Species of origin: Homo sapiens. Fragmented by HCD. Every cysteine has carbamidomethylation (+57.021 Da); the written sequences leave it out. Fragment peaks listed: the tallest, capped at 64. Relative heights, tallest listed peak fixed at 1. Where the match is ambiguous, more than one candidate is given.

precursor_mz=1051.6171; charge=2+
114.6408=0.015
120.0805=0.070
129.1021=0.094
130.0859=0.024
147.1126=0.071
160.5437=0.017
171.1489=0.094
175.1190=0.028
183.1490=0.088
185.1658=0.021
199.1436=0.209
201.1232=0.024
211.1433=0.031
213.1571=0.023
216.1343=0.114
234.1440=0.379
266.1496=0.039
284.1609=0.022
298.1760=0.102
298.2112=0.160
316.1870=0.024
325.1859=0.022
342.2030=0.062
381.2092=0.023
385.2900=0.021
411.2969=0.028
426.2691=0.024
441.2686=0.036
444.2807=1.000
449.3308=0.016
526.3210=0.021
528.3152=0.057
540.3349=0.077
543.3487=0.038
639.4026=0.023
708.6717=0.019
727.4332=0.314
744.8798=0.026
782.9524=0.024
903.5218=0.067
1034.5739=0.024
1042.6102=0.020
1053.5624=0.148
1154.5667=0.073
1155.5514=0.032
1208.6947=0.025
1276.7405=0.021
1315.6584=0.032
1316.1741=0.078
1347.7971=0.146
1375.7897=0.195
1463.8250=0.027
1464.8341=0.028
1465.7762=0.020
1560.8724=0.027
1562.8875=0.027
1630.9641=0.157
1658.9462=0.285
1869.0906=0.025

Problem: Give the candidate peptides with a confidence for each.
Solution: VVVLEVQQRPQVPSVPISK 99%

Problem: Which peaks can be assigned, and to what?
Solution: 444.2807 (y4), 234.1440 (y2), 727.4332 (y7), 1658.9462 (b15), 199.1436 (b2), 1375.7897 (b12), 298.2112 (b3), 1630.9641 (a15), 216.1343 (y2-H2O), 298.1760 (int(PIS)), 129.1021 (y1-H2O), 171.1489 (a2), 183.1490 (int(PI-CO)), 540.3349 (b5), 147.1126 (y1), 342.2030 (int(VLE)), 266.1496 (int(VPS-H2O)), 543.3487 (y5), 441.2686 (int(VVLE)), 211.1433 (int(PI)), 411.2969 (b4), 1464.8341 (y13 13C), 1463.8250 (y13), 1562.8875 (y14), 1869.0906 (b17), 130.0859 (y1-NH3), 201.1232 (int(IS)), 426.2691 (y4-H2O), 1034.5739 (y10-NH3), 381.2092 (int(PSVP)), 213.1571 (int(VL)), 639.4026 (b6), 325.1859 (int(PQV)), 284.1609 (int(VPS)), 1276.7405 (b11), 185.1658 (int(VL-CO)), 526.3210 (b9^2+), 1042.6102 (p-H2O^2+)

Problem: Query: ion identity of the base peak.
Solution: The m/z 444.2807 peak is y4, meaning the last 4 residues (PISK), charge 1+.